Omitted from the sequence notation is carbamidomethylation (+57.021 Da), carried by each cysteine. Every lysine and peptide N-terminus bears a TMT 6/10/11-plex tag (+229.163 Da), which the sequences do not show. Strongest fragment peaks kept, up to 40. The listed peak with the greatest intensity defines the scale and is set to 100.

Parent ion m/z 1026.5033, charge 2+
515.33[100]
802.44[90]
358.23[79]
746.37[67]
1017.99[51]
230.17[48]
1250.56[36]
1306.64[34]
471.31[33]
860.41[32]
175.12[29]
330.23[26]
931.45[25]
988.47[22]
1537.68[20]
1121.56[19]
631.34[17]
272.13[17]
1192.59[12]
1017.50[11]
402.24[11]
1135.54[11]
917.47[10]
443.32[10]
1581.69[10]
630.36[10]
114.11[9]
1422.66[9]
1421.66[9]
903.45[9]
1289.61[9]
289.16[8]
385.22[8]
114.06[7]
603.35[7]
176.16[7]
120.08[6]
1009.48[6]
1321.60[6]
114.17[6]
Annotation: 175.12 (y1 +R); 289.16 (y2 +N); 402.24 (y3 +L); 515.33 (y4 +I); 630.36 (y5 +D); 802.44 (y7 +AT); 917.47 (y8 +D); 1121.56 (y10 +GF); 1192.59 (y11 +A); 1306.64 (y12 +N); 1421.66 (y13 +D); 1581.69 (y14 +C); 358.23 (b1 +Q); 471.31 (b2 +L); 631.34 (b3 +C); 746.37 (b4 +D); 860.41 (b5 +N); 931.45 (b6 +A); 988.47 (b7 +G); 1135.54 (b8 +F); 1250.56 (b9 +D); 1321.60 (b10 +A); 1422.66 (b11 +T); 1537.68 (b12 +D); 272.13 (y2-NH3); 385.22 (y3-NH3); 1289.61 (y12-NH3); 330.23 (a1); 443.32 (a2); 603.35 (a3); 903.45 (a6); 1017.50 (parent-H2O²⁺); 1017.99 (parent-NH3²⁺); 120.08 (imm F); 230.17 (intact tag)
Potential peptides:
1. QLCDNAGFDATDILNR (near certain)
Modifications: only the fixed ones
Elemental formula: C83[13C]4H139N24[15N]O30S
Monoisotopic mass: 2050.9945 Da
Precursor mass error: -1.2 ppm
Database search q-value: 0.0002
Order not shown by the fragments: none

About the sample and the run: Derived from Thermochaetoides thermophila. Recorded for this sample: strain: CGMCC 3.17990; material: mycelium; medium: CCM medium; time: 3 days growth; temperature: 30, 50 and 55 °C mixed in one TMT set; fraction: 14. Proteins were proteolysed with trypsin. The spectra come from Q Exactive Plus, and fragmentation was by HCD.